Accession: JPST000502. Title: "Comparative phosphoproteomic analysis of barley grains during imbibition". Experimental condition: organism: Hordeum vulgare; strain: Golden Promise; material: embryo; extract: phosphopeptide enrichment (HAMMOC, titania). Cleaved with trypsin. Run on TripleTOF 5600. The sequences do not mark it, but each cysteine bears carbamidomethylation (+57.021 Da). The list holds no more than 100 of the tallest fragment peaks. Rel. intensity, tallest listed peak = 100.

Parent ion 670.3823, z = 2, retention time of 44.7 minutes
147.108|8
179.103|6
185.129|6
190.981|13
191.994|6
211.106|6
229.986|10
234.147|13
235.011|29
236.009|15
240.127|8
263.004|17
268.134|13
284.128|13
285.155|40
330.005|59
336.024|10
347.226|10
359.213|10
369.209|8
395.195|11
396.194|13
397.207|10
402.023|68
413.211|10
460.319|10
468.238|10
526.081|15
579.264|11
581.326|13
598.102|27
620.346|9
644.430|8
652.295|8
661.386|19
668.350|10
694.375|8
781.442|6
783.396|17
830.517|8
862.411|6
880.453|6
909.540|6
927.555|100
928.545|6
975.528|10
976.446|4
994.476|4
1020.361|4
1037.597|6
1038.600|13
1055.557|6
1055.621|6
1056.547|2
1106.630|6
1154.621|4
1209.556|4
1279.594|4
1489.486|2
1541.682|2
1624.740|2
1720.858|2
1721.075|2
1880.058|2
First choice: QGVQPGELAIISK (prob. 99%)
Modified residues: none
Precursor error: -0.5 ppm
Share of listed intensity explained: 37%
Bonds covered: 6 of 12
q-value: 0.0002
Measured neutral mass: 1338.750 Da
Stretches of unproven order: Q1-V3, P5-E7, L8-A9, S12-K13
Fragment matches:
y9: 927.555
b3: 285.155
parent-18^2+: 661.386
y2: 234.147
b3-17: 268.134
b4-17: 396.194
y10-17: 1038.600
b4: 413.211
y3: 347.226
int(PGEL): 397.207
y4: 460.319
b10-18: 975.528
y6: 644.430
y10: 1055.621
b9: 880.453
y9-18: 909.540
y10-18: 1037.597
b11: 1106.630